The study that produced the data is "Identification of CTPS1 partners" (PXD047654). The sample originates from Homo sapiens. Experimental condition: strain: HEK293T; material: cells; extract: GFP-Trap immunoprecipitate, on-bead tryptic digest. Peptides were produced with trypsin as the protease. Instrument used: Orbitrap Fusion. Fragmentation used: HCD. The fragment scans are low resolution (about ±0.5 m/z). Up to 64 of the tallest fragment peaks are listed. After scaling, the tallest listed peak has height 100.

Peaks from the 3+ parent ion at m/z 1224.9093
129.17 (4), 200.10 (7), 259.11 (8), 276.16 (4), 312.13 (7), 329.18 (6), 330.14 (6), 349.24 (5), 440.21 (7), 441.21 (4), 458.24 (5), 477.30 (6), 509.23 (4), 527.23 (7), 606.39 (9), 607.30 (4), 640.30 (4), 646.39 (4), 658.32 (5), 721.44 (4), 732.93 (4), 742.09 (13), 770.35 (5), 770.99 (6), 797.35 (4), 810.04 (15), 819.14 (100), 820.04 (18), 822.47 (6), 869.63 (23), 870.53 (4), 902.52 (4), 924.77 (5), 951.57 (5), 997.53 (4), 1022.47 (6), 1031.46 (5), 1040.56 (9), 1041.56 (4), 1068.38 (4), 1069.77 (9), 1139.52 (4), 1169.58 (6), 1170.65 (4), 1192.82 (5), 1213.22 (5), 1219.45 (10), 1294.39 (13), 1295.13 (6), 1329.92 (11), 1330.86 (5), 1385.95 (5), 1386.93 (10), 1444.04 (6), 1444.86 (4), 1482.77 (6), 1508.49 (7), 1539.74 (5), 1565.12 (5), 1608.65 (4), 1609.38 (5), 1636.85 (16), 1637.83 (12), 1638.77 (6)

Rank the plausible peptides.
{"EEAQSLEDLAGFKELFQTPGPSEESMTDEKTTK": "99%"}

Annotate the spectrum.
y1-18 (129.17), b2 (259.11), b3-18 (312.13), y3 (349.24), b4-18 (440.21), b4 (458.24), y4 (477.30), b5-18 (527.23), y5 (606.39), y5 isotope (607.30), b6-18 (640.30), b6 (658.32), y6 (721.44), y13^2+ (742.09), y15-18^2+ (810.04), y15^2+ (819.14), y7 (822.47), y16^2+ (869.63), b8 (902.52), b9-18 (997.53), y9-18 (1022.47), y9 (1040.56), y9 isotope (1041.56), y10 (1169.58), y10 isotope (1170.65), y23^2+ (1294.39), y24^2+ (1329.92), y13 (1482.77), y27^2+ (1508.49), y14 (1539.74), y15 (1636.85), y15 isotope (1637.83)

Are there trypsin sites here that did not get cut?
2; cleavage was missed after K13 and K30.

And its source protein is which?
Proliferation marker protein Ki-67 (MKI67, P46013), residues 1094 to 1126.

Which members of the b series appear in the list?
b2, b4, b6 and b8.